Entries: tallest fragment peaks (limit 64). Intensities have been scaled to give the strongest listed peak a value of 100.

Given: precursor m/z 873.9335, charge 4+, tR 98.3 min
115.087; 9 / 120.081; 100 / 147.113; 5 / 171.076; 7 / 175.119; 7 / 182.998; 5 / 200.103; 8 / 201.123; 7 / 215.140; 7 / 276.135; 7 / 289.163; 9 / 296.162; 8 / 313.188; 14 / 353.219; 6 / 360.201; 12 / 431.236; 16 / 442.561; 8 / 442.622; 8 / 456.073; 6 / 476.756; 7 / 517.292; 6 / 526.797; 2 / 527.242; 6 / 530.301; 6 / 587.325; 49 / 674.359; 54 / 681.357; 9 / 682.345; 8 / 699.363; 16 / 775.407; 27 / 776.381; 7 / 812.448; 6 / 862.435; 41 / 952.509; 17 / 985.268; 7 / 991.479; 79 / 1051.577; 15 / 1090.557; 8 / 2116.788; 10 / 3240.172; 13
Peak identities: 175.119 y1+ +R | 289.163 y3+ +GG | 360.201 y4+ +A | 431.236 y5+ +A | 530.301 y6+ +V | 587.325 y7+ +G | 674.359 y8+ +S | 775.407 y9+ +T | 862.435 y10+ +S | 991.479 y11+ +E | 1090.557 y12+ +V | 200.103 b2+ +QA | 313.188 b3+ +L | 699.363 b7+ | 812.448 b8+ +I | 296.162 b3-NH3+ | 681.357 b7-H2O+ | 682.345 b7-NH3+ | 952.509 b10-H2O+ | 1051.577 b11-H2O+ | 201.123 int. LS | 276.135 int. FGA | 120.081 immonium F
Best hit: QALLSDAIGTVFGAM(ox)MGTSTVTSFVESTSGVAAGGR, probability 45%; else QALLSDAIGTVFGAMM(ox)GTSTVTSFVESTSGVAAGGR, probability 45%
The doubt is over which residue is modified.
Protein match: MFS transporter, AGZA family, xanthine/uracil permease (HMPREF9195_00191, A0AA87NNU5); Residues: 283-318; Observed mass: 3491.705 Da

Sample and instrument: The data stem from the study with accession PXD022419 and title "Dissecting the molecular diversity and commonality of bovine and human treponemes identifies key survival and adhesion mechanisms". Digestion enzyme: trypsin. Analysis was carried out on Q Exactive.